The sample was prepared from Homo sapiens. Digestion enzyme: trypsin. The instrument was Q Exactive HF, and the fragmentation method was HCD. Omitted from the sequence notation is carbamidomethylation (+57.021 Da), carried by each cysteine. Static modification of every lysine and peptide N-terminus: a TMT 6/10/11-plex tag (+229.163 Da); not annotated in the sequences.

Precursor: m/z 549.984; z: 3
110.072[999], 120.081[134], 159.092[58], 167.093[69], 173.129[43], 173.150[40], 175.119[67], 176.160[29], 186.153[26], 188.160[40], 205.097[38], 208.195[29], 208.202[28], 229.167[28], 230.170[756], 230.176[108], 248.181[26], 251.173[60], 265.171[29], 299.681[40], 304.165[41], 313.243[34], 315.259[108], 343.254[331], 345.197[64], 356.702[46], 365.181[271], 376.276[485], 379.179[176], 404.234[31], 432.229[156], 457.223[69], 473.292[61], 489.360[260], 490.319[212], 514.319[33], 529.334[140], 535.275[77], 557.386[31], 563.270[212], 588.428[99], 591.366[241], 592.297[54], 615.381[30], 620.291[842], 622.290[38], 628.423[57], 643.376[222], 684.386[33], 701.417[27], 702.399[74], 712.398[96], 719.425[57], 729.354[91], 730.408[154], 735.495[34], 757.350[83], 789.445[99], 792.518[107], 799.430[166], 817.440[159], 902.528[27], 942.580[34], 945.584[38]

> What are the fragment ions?
y1 376.28 | y2 489.36 | y3 588.43 | y4 735.50 | y5 792.52 | b1 345.20 | b2 432.23 | b3 563.27 | b4 620.29 | b5 757.35 | b5²⁺ 379.18 | b7²⁺ 457.22 | a2 404.23 | a3 535.28 | a4 592.30 | a5 729.35 | int. GF 205.10 | int. VGF 304.17 | imm H 110.07 | imm F 120.08 | intact tag 230.17

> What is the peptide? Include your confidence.
DSMGHVGFVIK (99%)